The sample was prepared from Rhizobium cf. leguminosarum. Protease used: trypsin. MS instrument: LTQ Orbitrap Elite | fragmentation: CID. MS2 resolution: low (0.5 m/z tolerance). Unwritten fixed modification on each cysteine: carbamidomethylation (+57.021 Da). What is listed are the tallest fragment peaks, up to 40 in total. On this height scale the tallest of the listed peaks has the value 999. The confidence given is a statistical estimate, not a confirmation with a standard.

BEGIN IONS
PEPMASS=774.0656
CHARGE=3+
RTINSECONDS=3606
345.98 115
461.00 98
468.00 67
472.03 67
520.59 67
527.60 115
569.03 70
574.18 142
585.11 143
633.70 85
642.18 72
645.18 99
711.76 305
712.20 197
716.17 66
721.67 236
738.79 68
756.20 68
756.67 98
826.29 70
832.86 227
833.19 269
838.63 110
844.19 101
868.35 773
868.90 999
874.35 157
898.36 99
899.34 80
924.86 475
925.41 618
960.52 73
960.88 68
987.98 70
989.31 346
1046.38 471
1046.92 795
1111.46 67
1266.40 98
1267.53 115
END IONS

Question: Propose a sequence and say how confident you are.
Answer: VEDGAIAEIRPEPVAGAAIDGGGR (99%)

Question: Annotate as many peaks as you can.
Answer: 345.98 = y4+; 461.00 = y5+ +D; 574.18 = y6+ +I; 645.18 = y7+ +A; 716.17 = y8+ +A; 844.19 = y10+ +AG; 520.59 = y12++ +PV; 1266.40 = y14+ +PE; 633.70 = y14++; 711.76 = y15++ +R; 833.19 = y17++ +EI; 868.90 = y18++ +A; 925.41 = y19++ +I; 960.52 = y20++ +A; 989.31 = y21++ +G; 1046.92 = y22++ +D; 1111.46 = y23++ +E; 472.03 = b5+; 898.36 = b9+; 527.60 = b10++ +R; 738.79 = b14++; 838.63 = b17++ +AGA; 874.35 = b18++ +A; 987.98 = b20++ +ID; 756.20 = y9-NH3+; 826.29 = y10-H2O+; 585.11 = b6+ or y13++